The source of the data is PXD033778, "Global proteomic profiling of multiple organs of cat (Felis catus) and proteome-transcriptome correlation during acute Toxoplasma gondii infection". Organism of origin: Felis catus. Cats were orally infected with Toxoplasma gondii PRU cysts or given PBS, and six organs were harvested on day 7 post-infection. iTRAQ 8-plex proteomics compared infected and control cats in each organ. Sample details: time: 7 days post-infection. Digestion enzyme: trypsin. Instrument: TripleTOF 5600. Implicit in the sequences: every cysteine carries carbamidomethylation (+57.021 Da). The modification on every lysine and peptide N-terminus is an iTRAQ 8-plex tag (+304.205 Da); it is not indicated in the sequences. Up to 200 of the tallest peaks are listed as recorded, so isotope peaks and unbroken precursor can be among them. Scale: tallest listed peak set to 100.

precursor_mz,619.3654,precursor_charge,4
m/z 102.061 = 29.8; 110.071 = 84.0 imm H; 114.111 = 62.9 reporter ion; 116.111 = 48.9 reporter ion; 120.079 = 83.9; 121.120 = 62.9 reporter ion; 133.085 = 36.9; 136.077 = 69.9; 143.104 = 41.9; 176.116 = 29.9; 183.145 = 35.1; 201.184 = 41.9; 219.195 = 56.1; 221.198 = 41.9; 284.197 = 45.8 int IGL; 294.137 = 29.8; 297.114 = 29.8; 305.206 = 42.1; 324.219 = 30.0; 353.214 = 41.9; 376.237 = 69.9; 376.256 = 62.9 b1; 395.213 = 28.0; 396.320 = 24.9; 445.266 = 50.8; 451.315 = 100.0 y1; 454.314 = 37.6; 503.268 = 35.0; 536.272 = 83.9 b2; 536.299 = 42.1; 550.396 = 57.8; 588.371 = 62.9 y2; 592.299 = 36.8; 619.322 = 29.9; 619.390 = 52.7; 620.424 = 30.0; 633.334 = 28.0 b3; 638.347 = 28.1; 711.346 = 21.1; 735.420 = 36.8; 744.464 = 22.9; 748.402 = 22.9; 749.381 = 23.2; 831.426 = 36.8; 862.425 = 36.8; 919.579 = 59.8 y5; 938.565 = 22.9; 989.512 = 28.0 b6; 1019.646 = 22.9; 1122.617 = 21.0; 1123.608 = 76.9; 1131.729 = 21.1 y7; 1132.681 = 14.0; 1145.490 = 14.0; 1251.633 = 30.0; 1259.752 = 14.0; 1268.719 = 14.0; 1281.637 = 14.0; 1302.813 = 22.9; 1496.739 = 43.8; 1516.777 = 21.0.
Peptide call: ACPLDQAIGLLVAIFHK (very strong, 98%)
Mods: only the fixed ones
Precursor error: -0.6 ppm
Share of listed intensity explained: 31%
Bonds covered: 8 of 16
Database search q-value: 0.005
From protein: Protein S100 (S100A6, A0ABI7WQN5)
Location: 2-18
Observed mass: 2473.432 Da
Residues whose order the peaks leave open: L4-Q6, A7-L10, L11-V12, A13-F15